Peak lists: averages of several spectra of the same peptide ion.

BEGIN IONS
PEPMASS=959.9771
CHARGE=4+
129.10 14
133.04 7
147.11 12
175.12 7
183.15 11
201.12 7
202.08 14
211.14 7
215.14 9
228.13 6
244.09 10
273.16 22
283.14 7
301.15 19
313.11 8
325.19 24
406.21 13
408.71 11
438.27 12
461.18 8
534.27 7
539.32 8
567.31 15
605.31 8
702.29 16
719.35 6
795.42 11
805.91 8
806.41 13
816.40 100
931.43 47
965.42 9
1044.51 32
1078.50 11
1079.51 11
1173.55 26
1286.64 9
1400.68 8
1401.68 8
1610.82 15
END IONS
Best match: GGVC[Carbamidomethyl]GPSPPC[Carbamidomethyl]ITTVSVNESLLTPLNLEIDPNAQC[Carbamidomethyl]VK, probability 0.90
Calculated monoisotopic mass: 3835.8794 Da
Cleavages seen: 12 of 35
Order not shown by the fragments: G1-T22, P23-L24, C34-V35
Fragment annotation:
129.10	y1-H2O
133.04	immonium C(cam)
147.11	y1
183.15	int PL-CO
201.12	int TV
211.14	int PL
215.14	int IT
228.13	int LN
244.09	int NE
283.14	int PNA
301.15	int SVN
325.19	int PLN
406.21	y3
408.71	y7(2+)
438.27	int PLNL
534.27	y4
567.31	int PLNLE
605.31	y5
719.35	y6
805.91	y14(2+)
806.41	y14(2+)+i
816.40	y7
931.43	y8
1044.51	y9
1173.55	y10
1286.64	y11
1400.68	y12
1401.68	y12+i
1610.82	y14

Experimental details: Organism: Homo sapiens. MS2 fragmentation method: HCD.